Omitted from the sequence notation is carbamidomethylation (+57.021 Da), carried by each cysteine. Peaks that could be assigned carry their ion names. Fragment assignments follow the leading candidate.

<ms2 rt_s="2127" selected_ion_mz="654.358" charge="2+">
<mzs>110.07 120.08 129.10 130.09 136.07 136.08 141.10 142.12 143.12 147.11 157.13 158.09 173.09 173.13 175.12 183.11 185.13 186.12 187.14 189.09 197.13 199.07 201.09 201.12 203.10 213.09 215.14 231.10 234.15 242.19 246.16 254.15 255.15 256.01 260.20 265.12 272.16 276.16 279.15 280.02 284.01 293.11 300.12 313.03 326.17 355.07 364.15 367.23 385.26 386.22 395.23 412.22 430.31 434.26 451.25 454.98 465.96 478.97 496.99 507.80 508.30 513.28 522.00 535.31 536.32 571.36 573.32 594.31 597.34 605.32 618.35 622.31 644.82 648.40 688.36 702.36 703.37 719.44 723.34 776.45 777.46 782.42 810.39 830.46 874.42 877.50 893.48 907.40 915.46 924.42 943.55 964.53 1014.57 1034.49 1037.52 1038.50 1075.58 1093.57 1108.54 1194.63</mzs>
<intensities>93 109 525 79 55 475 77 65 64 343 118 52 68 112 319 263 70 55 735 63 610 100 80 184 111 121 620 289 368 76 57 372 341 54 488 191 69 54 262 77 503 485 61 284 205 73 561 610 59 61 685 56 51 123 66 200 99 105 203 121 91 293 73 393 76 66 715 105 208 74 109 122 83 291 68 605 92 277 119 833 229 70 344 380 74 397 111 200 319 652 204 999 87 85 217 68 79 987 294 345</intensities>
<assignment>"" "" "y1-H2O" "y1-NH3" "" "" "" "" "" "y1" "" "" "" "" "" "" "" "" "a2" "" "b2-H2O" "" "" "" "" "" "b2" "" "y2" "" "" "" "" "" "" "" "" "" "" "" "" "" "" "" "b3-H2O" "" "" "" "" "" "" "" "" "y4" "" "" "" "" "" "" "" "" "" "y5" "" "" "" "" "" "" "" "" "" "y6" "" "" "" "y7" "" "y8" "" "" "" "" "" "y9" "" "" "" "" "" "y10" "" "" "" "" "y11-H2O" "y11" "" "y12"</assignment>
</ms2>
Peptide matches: {"ITESTGAITSISK": "very strong, 99%"}
Elemental formula: C55H98N14O22 | Theoretical neutral mass: 1306.6980 Da | Share of listed intensity explained: 35% | From protein: Dual specificity tyrosine-phosphorylation-regulated kinase 2 (DYRK2, Q92630) | Position in protein: 553-565 | Species: Homo sapiens

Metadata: The sample derives from Homo sapiens. Digested with trypsin. Fragmentation = HCD.